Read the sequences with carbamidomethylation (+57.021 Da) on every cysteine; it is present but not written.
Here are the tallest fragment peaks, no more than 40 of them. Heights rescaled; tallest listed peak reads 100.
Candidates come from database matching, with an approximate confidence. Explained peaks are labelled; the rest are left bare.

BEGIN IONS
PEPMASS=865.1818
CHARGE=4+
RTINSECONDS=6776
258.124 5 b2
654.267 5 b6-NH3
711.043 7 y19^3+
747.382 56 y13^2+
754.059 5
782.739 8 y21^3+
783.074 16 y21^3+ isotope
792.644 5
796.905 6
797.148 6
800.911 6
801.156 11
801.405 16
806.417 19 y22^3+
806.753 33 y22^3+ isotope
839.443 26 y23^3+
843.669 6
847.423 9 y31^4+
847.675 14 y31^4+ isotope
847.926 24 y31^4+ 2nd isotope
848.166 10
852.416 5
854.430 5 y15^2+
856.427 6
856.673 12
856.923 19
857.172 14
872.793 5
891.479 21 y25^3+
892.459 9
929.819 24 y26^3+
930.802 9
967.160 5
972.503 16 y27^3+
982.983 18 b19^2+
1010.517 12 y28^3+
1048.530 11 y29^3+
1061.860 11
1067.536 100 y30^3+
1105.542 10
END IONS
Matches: {"AWGNNQDGVVASQPARVVDEREQMAISGGFIR": "fairly confident, 90%"}
PTMs: none | Molecular formula: C147H233N47O48S | Monoisotopic mass: 3456.6957 Da | Precursor mass error: +0.7 ppm | Explained intensity: 71% | Backbone bonds with an ion: 13 of 31 | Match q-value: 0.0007 | Protein match: Synaptosomal-associated protein 25 (Snap25, P60879) | Protein's organism: Mus musculus | Measured neutral mass: 3456.698 Da | Residues whose order the peaks leave open: G8-V9, S12-Q13, P14-V17, V18-D19, E20-R32

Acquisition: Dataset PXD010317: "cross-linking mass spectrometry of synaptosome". The sample under study is from Mus musculus. Digestion: trypsin. These are CID spectra acquired on LTQ Orbitrap Elite.